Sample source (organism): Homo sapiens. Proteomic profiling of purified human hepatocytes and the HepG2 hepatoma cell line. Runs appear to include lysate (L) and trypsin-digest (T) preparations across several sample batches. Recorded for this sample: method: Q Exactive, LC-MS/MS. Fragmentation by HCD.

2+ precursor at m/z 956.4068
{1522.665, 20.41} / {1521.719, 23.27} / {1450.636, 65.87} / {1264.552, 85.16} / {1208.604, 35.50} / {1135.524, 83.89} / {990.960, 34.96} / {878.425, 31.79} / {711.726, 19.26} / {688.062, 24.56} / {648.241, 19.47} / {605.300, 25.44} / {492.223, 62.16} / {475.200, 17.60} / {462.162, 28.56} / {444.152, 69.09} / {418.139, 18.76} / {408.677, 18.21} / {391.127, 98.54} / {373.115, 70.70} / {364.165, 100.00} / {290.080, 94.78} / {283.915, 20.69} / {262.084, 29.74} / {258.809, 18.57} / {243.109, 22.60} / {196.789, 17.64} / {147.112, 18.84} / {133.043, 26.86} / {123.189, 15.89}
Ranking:
1. C(cam)ETAWEEQC(cam)IIQGC(cam)K: high, 99%
Mods: carbamidomethylation on C1, carbamidomethylation on C9 and carbamidomethylation on C14 | Chemical formula: C78H122N22O28S3 | Precursor error: +1.5 ppm | Bond coverage: 10 of 14 | Taxon: Homo sapiens | Precursor neutral mass: 1910.799 Da
Marked peaks:
ion	m/z
a1	133.043
y1	147.112
a2	262.084
b2	290.080
y3	364.165
b3-H2O	373.115
b3	391.127
int(EQC(cam))	418.139
b4-H2O	444.152
b4	462.162
y4-NH3	475.200
y4	492.223
y5	605.300
b5	648.241
y7	878.425
y9	1135.524
y10	1264.552
y11	1450.636